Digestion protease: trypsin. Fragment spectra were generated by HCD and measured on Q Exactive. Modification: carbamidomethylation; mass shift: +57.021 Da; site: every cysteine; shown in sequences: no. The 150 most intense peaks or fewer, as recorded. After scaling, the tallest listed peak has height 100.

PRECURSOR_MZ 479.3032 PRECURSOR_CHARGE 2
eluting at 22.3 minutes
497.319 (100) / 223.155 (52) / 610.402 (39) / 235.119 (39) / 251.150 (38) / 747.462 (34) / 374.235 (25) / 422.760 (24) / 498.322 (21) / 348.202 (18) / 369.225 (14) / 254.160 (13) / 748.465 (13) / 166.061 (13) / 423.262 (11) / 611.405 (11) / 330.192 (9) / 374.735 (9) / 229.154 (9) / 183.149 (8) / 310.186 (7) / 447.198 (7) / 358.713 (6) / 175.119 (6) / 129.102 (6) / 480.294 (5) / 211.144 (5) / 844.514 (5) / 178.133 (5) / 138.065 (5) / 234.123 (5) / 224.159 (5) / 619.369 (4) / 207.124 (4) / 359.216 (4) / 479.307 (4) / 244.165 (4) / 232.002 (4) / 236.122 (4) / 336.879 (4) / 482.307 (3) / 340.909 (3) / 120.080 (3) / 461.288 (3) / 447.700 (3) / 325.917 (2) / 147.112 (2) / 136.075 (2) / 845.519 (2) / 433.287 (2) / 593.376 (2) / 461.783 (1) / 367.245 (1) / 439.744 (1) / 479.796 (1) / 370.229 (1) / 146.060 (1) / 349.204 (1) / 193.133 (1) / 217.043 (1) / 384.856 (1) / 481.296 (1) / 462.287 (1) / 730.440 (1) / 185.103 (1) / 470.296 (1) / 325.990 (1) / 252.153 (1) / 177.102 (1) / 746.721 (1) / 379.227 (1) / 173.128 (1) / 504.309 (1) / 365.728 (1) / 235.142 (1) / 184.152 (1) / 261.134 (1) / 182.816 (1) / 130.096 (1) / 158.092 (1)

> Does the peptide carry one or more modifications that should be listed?
Modifications to report: none.

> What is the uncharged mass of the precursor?
M = (m/z − 1.00728) × 2 = 956.592 Da.

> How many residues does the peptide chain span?
8 residues long.

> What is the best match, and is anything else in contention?
1. LPHIPRPK (almost certain, 99%)

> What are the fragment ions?
147.112 y1; 244.165 y2; 497.319 y4; 610.402 y5; 747.462 y6; 374.235 y6(2+); 844.514 y7; 422.760 y7(2+); 211.144 b2; 348.202 b3; 461.288 b4; 129.102 y1-H2O; 479.307 y4-H2O; 593.376 y5-NH3; 730.440 y6-NH3; 193.133 b2-H2O; 330.192 b3-H2O; 183.149 a2; 470.296 p-H2O(2+); 207.124 internal PH-CO; 223.155 internal HI-CO; 235.119 internal PH; 251.150 internal HI; 254.160 internal PR; 367.245 internal IPR; 184.152 a2+i; 224.159 internal HI-CO+i; 236.122 internal PH+i; 252.153 internal HI+i; 349.204 b3+i; 374.735 y6(2+)+i; 423.262 y7(2+)+i; 462.287 b4+i; 498.322 y4+i; 611.405 y5+i; 748.465 y6+i; 845.519 y7+i